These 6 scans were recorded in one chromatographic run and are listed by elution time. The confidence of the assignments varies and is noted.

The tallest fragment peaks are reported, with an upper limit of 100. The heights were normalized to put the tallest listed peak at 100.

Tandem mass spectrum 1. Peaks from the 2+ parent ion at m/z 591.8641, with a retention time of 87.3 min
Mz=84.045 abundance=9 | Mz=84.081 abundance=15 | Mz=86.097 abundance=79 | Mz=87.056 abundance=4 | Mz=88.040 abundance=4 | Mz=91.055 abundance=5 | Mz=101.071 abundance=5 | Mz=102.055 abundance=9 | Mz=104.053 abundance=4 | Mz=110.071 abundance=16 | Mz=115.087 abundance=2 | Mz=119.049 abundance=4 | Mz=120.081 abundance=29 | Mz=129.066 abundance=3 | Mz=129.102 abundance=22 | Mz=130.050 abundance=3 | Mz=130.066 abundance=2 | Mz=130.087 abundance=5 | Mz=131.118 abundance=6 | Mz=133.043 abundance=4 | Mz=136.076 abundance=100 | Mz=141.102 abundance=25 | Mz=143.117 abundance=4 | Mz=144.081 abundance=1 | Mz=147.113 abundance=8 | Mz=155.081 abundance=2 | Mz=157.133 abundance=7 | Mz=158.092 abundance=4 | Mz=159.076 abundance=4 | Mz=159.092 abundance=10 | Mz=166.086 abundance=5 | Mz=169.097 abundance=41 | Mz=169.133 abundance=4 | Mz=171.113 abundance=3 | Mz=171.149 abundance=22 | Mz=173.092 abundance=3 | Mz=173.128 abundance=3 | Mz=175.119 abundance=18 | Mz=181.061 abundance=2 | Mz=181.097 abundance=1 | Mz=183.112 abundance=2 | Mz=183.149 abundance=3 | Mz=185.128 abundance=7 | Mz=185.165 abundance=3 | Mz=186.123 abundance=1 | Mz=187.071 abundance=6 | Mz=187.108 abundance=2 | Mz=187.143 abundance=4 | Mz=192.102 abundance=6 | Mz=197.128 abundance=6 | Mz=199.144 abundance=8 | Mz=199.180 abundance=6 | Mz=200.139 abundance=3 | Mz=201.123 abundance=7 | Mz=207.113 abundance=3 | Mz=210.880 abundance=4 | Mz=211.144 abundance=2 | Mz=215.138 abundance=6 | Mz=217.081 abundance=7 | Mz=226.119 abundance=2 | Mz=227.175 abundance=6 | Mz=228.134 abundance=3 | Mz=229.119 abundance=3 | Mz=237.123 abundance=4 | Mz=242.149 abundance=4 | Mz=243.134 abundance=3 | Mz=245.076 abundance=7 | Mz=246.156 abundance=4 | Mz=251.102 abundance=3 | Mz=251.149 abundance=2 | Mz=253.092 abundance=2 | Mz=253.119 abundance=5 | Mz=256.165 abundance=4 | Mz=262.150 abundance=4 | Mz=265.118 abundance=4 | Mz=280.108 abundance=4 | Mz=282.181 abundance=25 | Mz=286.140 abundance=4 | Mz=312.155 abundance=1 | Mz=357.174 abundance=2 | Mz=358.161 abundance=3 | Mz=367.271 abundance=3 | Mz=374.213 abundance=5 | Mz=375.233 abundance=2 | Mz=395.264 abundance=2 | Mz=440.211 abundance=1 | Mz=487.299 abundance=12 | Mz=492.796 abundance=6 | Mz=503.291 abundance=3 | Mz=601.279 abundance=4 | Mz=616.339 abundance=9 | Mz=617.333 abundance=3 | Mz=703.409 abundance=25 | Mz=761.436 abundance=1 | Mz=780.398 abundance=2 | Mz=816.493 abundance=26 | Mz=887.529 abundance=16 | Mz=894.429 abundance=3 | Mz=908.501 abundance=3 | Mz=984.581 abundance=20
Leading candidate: VVPALISQLSR - 95%
Formula: C53H95N15O15 | Error: +0.4 ppm | Share of listed intensity explained: 33% | Bond coverage: 8 of 10 | Observed mass: 1181.714 Da | Residues whose order the peaks leave open: I6-S7
What each peak is: 86.097 Imm-L/I, 816.493 y7, 282.181 int. PAL, 703.409 y6, 171.149 a2, 984.581 y9, 175.119 y1, 887.529 y8, 84.045 Imm-Q-NH3, 199.144 b2, 492.796 y9²⁺, 101.071 Imm-Q, 262.150 y2, 158.092 y1-NH3, 503.291 y4, 375.233 y3, 395.264 int. PALI

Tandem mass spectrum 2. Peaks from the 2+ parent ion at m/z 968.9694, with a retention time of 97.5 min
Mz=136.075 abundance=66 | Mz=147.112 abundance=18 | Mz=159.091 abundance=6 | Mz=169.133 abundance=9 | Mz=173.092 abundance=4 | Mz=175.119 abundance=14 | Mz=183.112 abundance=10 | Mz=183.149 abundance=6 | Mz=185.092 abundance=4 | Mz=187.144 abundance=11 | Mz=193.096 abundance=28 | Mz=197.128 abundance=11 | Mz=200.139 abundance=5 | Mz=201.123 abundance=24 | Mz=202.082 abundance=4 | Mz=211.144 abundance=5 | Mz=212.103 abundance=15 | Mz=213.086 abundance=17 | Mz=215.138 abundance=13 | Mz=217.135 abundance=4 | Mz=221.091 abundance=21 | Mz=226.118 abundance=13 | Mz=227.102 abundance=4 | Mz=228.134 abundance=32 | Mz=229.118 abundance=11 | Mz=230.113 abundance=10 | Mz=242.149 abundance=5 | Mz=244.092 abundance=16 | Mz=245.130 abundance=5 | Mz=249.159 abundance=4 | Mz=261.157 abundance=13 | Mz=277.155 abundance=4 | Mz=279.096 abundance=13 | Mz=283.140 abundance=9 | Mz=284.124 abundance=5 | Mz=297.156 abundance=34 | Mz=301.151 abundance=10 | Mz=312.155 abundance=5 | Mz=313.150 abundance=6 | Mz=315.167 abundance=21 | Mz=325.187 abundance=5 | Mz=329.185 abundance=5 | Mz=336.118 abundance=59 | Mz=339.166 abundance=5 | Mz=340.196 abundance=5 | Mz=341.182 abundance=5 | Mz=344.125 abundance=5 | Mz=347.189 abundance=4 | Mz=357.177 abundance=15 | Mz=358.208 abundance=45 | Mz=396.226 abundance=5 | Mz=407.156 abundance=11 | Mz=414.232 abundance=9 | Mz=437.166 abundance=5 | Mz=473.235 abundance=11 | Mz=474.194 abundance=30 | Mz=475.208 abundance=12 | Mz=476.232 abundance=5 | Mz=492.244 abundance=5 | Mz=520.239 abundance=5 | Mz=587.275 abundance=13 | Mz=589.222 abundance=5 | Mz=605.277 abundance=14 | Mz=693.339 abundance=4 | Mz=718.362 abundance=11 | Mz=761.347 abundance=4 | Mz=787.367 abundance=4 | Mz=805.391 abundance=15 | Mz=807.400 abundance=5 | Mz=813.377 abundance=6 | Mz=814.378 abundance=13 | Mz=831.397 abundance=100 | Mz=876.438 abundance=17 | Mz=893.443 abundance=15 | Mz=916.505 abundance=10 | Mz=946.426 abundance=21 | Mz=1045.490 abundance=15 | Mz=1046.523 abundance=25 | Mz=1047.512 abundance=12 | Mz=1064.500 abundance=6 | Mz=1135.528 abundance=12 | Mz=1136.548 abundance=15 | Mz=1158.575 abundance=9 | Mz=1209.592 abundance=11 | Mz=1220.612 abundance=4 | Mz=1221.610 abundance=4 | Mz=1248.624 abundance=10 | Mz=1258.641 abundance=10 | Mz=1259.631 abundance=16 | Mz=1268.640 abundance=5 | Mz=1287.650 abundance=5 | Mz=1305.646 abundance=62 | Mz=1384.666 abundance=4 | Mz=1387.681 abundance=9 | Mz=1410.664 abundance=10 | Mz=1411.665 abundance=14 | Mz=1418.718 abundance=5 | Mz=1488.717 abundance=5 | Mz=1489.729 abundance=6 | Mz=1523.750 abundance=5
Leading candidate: no confident match
Observed mass: 1935.924 Da
A peptide near this m/z would explain some peaks: INSVLNSYGIASIEEAEK [z=2] - 147.112 y1, 228.134 b2, 315.167 b3, 414.232 b4, 476.232 y4, 605.277 y5, 718.362 y6, 805.391 y7, 1209.592 y11, 1523.750 y14

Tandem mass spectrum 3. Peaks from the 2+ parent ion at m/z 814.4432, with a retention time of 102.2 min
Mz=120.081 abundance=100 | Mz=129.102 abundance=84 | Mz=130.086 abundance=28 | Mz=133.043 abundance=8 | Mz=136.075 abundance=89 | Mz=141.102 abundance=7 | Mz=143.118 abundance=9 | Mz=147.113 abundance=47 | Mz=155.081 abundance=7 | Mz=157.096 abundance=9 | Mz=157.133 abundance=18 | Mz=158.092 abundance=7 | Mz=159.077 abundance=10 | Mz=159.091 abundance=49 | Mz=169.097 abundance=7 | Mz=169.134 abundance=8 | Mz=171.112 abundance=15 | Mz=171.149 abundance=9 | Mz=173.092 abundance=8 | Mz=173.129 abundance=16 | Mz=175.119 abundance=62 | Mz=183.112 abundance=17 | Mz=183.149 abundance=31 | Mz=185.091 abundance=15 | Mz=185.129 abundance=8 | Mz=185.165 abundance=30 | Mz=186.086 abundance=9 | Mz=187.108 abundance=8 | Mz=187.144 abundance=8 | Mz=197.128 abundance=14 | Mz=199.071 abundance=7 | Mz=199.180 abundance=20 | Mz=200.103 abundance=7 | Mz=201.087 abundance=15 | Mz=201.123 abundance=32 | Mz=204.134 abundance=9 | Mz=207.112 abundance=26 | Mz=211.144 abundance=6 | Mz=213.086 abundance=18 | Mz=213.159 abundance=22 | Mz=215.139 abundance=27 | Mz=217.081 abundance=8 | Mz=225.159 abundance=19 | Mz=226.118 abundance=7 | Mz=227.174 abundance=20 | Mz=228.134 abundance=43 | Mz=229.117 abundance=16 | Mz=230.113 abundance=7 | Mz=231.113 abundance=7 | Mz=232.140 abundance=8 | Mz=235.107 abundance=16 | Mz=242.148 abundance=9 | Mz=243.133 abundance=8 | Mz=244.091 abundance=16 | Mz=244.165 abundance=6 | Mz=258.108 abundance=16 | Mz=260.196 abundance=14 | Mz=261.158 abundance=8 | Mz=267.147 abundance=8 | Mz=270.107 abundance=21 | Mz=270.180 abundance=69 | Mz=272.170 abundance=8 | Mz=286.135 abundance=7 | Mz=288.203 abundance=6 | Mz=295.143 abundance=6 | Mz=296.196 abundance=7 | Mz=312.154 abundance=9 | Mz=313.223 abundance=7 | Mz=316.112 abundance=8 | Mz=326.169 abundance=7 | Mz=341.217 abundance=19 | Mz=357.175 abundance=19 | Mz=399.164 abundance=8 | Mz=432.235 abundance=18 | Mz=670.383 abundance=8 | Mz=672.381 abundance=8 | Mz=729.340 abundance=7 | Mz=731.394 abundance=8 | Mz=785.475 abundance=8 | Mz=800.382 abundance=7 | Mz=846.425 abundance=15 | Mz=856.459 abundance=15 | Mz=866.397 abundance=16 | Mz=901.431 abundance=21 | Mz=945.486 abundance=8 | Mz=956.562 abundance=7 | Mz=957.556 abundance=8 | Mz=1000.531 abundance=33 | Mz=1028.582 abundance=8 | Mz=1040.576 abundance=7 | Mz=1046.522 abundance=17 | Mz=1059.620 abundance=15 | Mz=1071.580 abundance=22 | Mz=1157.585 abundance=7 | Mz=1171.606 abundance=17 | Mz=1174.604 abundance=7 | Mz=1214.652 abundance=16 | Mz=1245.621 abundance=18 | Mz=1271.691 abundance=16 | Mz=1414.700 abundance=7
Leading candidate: unknown
Observed mass: 1626.872 Da

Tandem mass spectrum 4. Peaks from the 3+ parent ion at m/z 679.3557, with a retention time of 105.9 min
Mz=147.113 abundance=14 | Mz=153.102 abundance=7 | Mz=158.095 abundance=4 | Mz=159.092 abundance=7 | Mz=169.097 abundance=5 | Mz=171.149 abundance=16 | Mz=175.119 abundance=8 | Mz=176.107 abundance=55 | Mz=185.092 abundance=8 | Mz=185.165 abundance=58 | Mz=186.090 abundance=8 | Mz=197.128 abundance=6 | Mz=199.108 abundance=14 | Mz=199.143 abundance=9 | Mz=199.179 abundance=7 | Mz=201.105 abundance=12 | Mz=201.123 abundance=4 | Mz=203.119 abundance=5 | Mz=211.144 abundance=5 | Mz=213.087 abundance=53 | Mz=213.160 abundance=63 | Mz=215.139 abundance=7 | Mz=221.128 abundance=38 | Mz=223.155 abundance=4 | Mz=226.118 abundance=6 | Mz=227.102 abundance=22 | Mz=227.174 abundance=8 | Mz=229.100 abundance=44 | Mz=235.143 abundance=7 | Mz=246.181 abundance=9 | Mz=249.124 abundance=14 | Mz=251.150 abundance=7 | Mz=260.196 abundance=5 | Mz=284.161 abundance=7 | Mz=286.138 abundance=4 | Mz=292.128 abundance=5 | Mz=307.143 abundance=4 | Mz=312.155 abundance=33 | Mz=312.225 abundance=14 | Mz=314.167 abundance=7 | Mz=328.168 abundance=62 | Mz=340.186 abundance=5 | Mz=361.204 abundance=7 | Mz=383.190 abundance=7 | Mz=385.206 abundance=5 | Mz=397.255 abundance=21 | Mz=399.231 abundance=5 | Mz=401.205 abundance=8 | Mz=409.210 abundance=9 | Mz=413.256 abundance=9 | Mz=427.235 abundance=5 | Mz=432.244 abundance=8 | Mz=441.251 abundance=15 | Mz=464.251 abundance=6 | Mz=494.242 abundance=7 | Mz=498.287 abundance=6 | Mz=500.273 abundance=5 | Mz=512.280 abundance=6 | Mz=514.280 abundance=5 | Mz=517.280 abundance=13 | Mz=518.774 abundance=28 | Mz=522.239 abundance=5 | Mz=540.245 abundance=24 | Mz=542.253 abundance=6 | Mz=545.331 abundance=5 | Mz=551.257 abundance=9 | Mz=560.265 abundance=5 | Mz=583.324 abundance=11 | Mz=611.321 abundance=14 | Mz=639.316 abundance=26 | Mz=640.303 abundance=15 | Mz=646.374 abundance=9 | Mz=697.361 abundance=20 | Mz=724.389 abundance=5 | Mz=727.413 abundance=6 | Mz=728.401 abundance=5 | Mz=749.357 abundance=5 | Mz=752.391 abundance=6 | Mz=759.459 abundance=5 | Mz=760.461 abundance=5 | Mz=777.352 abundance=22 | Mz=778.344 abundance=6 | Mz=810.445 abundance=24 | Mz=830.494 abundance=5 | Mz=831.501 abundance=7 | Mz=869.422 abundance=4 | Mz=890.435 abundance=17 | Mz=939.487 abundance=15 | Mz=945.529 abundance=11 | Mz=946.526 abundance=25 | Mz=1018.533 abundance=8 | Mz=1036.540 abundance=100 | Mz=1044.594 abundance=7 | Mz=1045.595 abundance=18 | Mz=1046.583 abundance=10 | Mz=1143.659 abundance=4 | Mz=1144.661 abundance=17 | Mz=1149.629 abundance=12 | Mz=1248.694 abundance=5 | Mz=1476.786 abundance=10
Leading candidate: no peptide assigned
Observed mass: 2035.045 Da
A peptide near this m/z would explain some peaks: LVVVDALTLADVK [z=2] - 147.113 y1, 213.160 b2, 246.181 y2, 432.244 y4, 545.331 y5, 646.374 y6, 759.459 y7, 830.494 y8, 945.529 y9, 1044.594 y10, 1143.659 y11

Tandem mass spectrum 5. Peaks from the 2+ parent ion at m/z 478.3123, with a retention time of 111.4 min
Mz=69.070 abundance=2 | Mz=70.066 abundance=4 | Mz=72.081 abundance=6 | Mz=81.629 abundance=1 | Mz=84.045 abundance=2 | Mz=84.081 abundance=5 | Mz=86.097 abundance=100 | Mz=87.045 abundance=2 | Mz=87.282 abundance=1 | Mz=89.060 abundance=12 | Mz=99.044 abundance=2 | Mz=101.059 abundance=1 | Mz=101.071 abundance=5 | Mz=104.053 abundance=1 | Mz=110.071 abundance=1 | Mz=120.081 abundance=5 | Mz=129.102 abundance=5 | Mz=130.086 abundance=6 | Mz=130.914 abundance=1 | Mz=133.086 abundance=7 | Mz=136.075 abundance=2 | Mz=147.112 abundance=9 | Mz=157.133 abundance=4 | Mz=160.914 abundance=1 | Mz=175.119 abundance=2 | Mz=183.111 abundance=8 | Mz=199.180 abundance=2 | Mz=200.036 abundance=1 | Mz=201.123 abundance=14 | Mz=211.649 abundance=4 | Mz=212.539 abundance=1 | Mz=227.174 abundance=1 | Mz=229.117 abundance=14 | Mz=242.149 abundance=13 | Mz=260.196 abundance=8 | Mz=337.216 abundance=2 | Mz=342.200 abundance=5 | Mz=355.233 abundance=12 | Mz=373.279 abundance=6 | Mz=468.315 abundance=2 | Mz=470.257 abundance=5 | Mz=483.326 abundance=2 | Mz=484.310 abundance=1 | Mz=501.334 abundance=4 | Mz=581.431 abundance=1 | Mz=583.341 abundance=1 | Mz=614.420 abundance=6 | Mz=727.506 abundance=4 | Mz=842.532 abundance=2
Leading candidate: EVLIQLLK - 95%
Formula: C45H82N10O12 | Error: -1.4 ppm | Share of listed intensity explained: 76% | Bond coverage: 6 of 7 | Observed mass: 954.610 Da | Residues whose order the peaks leave open: E1-V2
What each peak is: 86.097 Imm-L/I, 201.123 a2, 229.117 b2, 242.149 int. IQ, 355.233 int. LIQ, 147.112 y1, 260.196 y2, 373.279 y3, 130.086 y1-NH3, 72.081 Imm-V, 614.420 y5, 84.081 Imm-K-NH3, 129.102 y1-H2O, 342.200 b3, 101.071 Imm-Q, 727.506 y6, 501.334 y4, 199.180 int. LI-CO, 468.315 int. LIQL, 84.045 Imm-E-H2O, 483.326 y4-H2O, 227.174 int. LI, 583.341 b5, 484.310 y4-NH3

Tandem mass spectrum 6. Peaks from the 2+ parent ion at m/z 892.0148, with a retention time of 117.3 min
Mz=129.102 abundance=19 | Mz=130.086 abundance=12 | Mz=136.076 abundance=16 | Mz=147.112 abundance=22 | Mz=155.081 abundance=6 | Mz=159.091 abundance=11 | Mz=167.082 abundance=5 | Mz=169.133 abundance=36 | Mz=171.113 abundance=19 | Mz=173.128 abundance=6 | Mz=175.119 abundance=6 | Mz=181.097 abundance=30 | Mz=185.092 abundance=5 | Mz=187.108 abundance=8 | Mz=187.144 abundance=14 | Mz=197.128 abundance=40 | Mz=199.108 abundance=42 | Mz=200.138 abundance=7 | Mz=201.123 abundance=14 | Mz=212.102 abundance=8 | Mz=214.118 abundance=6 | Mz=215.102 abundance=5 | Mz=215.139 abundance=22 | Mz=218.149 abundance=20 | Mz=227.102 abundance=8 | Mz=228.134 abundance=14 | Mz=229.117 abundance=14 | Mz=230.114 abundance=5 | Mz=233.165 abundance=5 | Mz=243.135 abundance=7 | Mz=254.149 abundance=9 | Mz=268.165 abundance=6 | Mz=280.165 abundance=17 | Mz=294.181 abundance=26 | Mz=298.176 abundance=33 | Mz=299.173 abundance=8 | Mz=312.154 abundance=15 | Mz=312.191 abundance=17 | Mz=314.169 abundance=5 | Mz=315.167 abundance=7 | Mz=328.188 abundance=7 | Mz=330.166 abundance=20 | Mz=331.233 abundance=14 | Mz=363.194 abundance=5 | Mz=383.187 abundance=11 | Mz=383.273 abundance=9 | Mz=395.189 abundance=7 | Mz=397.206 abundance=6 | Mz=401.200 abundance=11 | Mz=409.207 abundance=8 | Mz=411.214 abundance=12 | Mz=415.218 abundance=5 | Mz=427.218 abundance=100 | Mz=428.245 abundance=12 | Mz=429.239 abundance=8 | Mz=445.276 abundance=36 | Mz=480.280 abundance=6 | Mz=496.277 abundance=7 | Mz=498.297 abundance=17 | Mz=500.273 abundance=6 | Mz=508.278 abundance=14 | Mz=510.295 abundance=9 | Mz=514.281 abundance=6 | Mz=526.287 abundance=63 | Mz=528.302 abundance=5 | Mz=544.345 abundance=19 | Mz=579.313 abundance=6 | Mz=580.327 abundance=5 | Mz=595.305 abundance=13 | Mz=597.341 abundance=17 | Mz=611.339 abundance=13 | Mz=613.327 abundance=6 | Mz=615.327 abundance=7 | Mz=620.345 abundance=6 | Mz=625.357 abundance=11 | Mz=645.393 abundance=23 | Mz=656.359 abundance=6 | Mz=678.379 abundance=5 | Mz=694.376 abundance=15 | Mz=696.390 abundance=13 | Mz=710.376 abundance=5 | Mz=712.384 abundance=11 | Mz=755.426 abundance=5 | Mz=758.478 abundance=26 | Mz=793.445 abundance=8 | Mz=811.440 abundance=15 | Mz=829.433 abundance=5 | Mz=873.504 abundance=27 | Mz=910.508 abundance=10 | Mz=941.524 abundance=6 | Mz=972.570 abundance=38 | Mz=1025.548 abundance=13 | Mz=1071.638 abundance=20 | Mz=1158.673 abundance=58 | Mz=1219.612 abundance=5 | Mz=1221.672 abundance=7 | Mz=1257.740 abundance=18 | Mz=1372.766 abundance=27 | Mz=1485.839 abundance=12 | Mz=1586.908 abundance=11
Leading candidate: unassigned
Observed mass: 1782.015 Da

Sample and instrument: The sample: organism: human gut metagenome; material: feces. Proteins were proteolysed with trypsin. What were the spectra measured on? Q Exactive HF.